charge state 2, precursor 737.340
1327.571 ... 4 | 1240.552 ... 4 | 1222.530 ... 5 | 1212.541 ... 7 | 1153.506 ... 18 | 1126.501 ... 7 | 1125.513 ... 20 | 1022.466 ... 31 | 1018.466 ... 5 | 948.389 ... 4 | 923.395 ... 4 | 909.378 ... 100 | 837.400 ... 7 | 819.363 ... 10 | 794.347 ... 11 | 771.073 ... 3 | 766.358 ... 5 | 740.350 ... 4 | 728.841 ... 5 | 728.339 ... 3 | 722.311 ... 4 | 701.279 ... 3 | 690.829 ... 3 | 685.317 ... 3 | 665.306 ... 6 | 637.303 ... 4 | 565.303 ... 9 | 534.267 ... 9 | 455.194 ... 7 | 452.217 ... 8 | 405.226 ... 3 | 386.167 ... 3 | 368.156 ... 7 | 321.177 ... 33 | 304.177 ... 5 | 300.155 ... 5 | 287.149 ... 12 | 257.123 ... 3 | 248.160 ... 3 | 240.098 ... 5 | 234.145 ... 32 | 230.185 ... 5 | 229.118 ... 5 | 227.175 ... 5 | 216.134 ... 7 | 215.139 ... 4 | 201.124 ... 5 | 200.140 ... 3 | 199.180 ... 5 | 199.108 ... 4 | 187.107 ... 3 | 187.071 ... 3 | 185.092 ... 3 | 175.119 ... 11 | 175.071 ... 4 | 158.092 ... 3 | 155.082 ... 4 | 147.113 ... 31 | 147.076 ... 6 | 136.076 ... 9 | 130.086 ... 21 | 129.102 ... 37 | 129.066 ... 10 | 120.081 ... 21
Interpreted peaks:
ion	m/z
Imm-F	120.081
y1-H2O	129.102
y1-NH3	130.086
int(SS-CO)	147.076
y1	147.113
int(SS)	175.071
int(DL-CO)	201.124
y2-H2O	216.134
int(DL)	229.118
y2	234.145
b2-NH3	287.149
b2	304.177
y3	321.177
b3	405.226
y4	452.217
b7^2	455.194
b4	534.267
y5	565.303
b5	665.306
prec-H2O^2	728.339
prec-H2O^2 isotope	728.841
a6	766.358
b6	794.347
b7	909.378
y8-NH3	923.395
b8	1022.466
a9	1125.513
b9	1153.506
b10-H2O	1222.530
b11	1327.571
Matches: {"FRTEMEDLMSSK": "99%"}
Modifications: none | Molecular formula: C61H100N16O22S2 | Calculated monoisotopic mass: 1472.6640 Da | Matched intensity: 74% | Backbone bonds with an ion: 10 of 11 | From protein: Myosin-9 (MYH9, P35579) | Protein positions: 1502-1513 | Taxon: Homo sapiens | Neutral mass: 1472.665 Da | Cleavage: one end was not made by the enzyme

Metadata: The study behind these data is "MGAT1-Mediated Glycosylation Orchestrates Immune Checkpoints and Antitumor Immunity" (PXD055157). The sample originates from Homo sapiens. Recorded for this sample: strain: MDA-MB-468; material: cell lysate; extract: anti-Flag immunopurification, on-bead digest. The proteins had been digested by trypsin. Fragmentation by HCD; spectra measured on Q Exactive Plus.